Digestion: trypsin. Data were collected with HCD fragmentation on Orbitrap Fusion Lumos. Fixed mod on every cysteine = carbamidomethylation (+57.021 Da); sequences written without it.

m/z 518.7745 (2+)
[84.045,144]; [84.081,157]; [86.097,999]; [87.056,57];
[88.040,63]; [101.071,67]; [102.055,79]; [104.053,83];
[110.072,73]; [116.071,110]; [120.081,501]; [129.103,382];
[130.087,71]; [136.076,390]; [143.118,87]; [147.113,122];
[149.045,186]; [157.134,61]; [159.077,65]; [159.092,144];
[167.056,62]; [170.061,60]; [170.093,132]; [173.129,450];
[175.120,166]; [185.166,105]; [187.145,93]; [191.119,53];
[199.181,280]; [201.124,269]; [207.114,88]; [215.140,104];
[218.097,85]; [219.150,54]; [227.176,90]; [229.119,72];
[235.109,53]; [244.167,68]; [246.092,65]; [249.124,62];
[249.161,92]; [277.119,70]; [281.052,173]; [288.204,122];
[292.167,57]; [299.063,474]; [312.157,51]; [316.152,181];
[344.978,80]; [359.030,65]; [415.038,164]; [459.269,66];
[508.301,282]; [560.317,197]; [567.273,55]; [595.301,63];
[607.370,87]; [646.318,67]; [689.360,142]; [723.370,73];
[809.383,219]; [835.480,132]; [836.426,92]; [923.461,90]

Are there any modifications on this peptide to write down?
No, nothing to report.

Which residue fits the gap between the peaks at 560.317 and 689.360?
Observed difference: 129.043. Matching residue: glutamate (E). Residue mass: 129.043.

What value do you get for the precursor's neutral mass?
Evaluating 2 × (m/z − 1.00728) gives 1035.534 Da.

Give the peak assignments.
175.12 [y1] | 459.27 [y4] | 560.32 [y5] | 689.36 [y6] | 836.43 [y7] | 923.46 [y8] | 201.12 [b2] | 173.13 [a2] | 84.05 [E-18 immonium] | 86.10 [L/I immonium] | 87.06 [N immonium] | 102.06 [E immonium] | 120.08 [F immonium]

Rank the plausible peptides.
LSFETAVNR
P(correct): 99%
Also possible: nothing close

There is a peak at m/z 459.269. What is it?
The ion y4 gives the peak at m/z 459.269; it corresponds to the last 4 residues (AVNR), charge 1+.